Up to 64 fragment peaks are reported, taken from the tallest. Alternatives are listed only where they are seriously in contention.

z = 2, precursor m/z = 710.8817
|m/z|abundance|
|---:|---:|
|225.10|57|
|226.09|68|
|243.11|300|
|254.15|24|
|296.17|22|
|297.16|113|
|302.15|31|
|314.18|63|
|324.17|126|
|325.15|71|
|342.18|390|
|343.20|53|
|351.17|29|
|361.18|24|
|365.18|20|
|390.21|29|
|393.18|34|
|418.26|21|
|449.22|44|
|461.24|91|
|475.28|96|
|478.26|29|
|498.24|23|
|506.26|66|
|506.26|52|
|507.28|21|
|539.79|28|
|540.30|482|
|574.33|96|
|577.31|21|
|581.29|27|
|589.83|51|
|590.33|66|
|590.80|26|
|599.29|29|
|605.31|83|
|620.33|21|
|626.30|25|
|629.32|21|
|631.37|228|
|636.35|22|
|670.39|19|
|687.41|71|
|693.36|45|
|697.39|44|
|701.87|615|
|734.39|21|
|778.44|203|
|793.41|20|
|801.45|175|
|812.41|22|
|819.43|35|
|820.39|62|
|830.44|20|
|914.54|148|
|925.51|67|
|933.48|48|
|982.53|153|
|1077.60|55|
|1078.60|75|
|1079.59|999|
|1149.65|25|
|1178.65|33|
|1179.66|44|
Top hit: QNVPGFFGVGSALK - firm, 99%
Modified residues: none
Formula: C66H101N17O18
Error: -1.5 ppm
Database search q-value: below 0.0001
Order not fixed by the main ion series: Q1-N2, G8-V9, S11-K14
Assigned peaks: 418.26 is y4, 475.28 is y5, 631.37 is y7, 778.44 is y8, 925.51 is y9, 982.53 is y10, 1079.59 is y11, 540.30 is y11(2+), 1178.65 is y12, 589.83 is y12(2+), 243.11 is b2, 342.18 is b3, 226.09 is b2-NH3, 324.17 is b3-H2O, 325.15 is b3-NH3, 626.30 is b6-NH3, 314.18 is a3, 701.87 is precursor-H2O(2+), 254.15 is internal-VPG, 302.15 is internal-PGF, 449.22 is internal-PGFF, 605.31 is internal-PGFFGV, 590.33 is y12(2+) M+1, 1179.66 is y12 M+1
Probably mixed in: ISAAYLNLLASQR, 2+, precursor 710.40. Ions: 343.20 is b4, 390.21 is y3, 461.24 is y4, 506.26 is b5, 574.33 is y5, 687.41 is y6, 801.45 is y7, 914.54 is y8, 1077.60 is y9

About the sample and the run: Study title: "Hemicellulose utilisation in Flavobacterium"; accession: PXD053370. The biological material was derived from Flavobacterium sp. F52. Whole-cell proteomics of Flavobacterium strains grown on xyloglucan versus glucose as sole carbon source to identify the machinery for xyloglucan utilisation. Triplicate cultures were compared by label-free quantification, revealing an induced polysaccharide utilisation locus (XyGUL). Sample conditions: material: whole cells; medium: minimal A medium with glucose. The enzyme used for digestion was trypsin. Measurements were performed with Orbitrap Fusion as the instrument.